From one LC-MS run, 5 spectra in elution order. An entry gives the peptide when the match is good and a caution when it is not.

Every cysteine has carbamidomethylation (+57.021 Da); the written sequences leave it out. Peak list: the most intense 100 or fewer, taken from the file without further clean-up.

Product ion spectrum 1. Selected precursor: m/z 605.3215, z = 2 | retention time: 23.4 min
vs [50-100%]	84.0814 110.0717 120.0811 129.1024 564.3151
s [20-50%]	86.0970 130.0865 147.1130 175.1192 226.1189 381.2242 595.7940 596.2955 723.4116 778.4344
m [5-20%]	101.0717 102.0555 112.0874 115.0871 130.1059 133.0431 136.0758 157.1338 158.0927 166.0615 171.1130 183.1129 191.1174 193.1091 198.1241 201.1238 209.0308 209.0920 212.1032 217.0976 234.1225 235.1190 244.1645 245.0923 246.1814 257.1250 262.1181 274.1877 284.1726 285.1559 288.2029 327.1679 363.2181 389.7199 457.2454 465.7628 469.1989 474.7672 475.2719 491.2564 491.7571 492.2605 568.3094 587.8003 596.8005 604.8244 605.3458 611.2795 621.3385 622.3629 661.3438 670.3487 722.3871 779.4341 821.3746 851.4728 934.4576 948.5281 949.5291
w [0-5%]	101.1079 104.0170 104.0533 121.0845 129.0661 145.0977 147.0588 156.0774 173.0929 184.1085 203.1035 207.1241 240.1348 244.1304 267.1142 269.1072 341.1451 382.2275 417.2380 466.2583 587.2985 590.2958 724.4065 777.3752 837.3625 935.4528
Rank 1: FNPQTLQPHK (99%)
Modifications: none
Theoretical neutral mass: 1208.6302 Da
Precursor mass error: -1.5 ppm
Intensity explained: 50%
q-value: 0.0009
Interpreted peaks: Imm-K-NH3 84.0814; Imm-L/I 86.0970; Imm-Q 101.0717; Imm-K 101.1079; Imm-H 110.0717; Imm-F 120.0811; Imm-F 13C 121.0845; y1-H2O 129.1024; y1-NH3 130.0865; y1-H2O 13C 130.1059; y1 147.1130; a2 234.1225; b2-NH3 245.0923; b2 262.1181; y2 284.1726; int. PQT 327.1679; y3 381.2242; y3 13C 382.2275; y7-H2O 2+ 417.2380; y8-H2O 2+ 465.7628; y8-NH3 2+ 466.2583; y8 2+ 474.7672; y8 2+ 13C 475.2719; int. PQTLQ 568.3094; y5 622.3629; y6 723.4116; y7 851.4728; y8 948.5281; y8 13C 949.5291

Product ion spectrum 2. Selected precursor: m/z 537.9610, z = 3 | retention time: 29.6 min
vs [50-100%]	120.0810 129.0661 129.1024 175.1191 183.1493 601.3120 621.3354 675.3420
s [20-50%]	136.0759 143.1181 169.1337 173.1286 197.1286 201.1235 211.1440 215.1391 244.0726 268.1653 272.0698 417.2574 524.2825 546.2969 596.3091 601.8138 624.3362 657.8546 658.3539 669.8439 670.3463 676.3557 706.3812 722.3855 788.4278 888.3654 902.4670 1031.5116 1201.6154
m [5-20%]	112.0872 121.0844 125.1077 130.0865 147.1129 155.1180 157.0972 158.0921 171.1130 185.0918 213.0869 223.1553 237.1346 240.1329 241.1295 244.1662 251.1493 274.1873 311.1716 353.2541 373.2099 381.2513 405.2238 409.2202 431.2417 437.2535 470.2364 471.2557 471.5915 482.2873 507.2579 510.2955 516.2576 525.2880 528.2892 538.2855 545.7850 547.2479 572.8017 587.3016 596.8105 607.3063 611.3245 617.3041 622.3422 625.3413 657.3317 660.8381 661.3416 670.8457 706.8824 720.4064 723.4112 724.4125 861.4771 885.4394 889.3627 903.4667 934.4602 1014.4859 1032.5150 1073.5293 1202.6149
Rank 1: unassigned

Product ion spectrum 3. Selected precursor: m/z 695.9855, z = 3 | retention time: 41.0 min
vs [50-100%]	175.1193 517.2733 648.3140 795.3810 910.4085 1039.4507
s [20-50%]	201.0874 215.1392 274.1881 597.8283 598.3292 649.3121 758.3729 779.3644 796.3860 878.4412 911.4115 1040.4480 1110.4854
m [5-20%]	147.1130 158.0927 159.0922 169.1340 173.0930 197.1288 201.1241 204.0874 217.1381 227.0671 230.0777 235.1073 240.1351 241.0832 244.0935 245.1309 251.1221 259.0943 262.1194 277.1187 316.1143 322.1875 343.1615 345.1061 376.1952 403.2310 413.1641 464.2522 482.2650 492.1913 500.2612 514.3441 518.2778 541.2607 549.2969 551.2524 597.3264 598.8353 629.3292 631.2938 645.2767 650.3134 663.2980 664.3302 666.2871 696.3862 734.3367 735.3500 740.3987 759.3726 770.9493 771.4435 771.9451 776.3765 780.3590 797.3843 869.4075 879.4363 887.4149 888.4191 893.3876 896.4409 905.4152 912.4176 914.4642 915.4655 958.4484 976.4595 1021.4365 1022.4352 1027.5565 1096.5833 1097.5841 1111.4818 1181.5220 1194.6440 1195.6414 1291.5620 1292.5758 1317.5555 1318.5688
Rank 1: ELKEFEEAAEDFMNEVR (99%)
Modifications: none
Theoretical neutral mass: 2084.9361 Da
Precursor mass error: -0.7 ppm
Intensity explained: 61%
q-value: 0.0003
Interpreted peaks: y1-NH3 158.0927; int. EA-CO 173.0930; y1 175.1193; int. EA 201.0874; a2 215.1392; int. EE-H2O 241.0832; int. NE 244.0935; int. EE 259.0943; y2 274.1881; int. EF 277.1187; int. AED 316.1143; int. NEV 343.1615; y3 403.2310; b4-H2O 482.2650; y4 517.2733; y4 13C 518.2778; b5-H2O 629.3292; y5-NH3 631.2938; y5 648.3140; y5 13C 649.3121; y5 13C2 650.3134; b6-H2O 758.3729; b6-H2O 13C 759.3726; b6 776.3765; y6 795.3810; y6 13C 796.3860; y6 13C2 797.3843; b7-H2O 887.4149; b7-H2O 13C 888.4191; y7-NH3 893.3876; b7 905.4152; y7 910.4085; y7 13C 911.4115; y7 13C2 912.4176; b8-H2O 958.4484; b8 976.4595; y8-H2O 1021.4365; y8-H2O 13C 1022.4352; y8 1039.4507; y8 13C 1040.4480; y9 1110.4854; y9 13C 1111.4818; y10 1181.5220; b11 1291.5620; y11-H2O 1292.5758

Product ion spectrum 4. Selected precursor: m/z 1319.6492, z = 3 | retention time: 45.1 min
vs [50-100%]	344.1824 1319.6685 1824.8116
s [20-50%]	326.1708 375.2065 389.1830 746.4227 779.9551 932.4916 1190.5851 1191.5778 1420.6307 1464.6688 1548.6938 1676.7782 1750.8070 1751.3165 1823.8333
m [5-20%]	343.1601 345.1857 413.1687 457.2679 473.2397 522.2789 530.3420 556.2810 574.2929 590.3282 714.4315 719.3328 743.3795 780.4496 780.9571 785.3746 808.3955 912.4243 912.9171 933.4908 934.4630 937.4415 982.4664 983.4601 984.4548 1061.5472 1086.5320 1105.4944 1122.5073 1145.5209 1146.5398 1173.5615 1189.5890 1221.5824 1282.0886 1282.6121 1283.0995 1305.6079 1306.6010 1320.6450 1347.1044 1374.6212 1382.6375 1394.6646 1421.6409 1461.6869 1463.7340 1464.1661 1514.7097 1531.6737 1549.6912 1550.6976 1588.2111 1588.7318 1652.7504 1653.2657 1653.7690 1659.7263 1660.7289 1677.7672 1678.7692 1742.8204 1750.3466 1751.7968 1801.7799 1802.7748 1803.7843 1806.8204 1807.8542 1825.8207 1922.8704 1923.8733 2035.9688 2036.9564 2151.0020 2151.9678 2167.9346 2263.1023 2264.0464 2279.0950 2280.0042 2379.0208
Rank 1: none found

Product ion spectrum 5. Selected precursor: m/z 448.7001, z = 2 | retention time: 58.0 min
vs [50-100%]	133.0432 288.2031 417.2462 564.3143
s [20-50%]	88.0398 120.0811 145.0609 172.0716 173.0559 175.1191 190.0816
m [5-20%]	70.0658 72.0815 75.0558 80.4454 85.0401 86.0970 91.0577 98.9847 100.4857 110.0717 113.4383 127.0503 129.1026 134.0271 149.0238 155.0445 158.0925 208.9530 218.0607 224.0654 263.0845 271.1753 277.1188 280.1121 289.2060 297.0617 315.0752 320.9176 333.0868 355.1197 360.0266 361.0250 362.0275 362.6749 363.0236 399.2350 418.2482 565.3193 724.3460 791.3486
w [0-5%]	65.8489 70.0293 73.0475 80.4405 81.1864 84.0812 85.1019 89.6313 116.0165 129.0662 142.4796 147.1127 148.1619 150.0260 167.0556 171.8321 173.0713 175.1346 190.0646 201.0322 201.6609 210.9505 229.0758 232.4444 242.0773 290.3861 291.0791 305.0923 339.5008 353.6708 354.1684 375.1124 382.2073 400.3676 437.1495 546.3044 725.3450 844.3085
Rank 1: DGCFELR (99%)
Modifications: only the fixed ones
Theoretical neutral mass: 895.3858 Da
Precursor mass error: -0.2 ppm
Intensity explained: 61%
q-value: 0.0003
Interpreted peaks: Imm-L/I 86.0970; a1 88.0398; Imm-F 120.0811; Imm-C(cam) 133.0432; a2 145.0609; b2-H2O 155.0445; y1-NH3 158.0925; b2 173.0559; y1 175.1191; int. GC-CO 190.0646; int. GC 218.0607; y2-NH3 271.1753; int. FE 277.1188; y2 288.2031; y2 13C 289.2060; a3 305.0923; b3-H2O 315.0752; b3 333.0868; y5-H2O 2+ 353.6708; y5 2+ 362.6749; y3-H2O 399.2350; y3 417.2462; y3 13C 418.2482; int. CFE 437.1495; y4-H2O 546.3044; y4 564.3143; y4 13C 565.3193; y5 724.3460; y5 13C 725.3450

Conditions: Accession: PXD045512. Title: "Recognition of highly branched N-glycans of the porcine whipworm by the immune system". Organism(s): Trichuris suis. The protein sample was treated with trypsin for digestion. The experiment used Q Exactive as its mass spectrometer.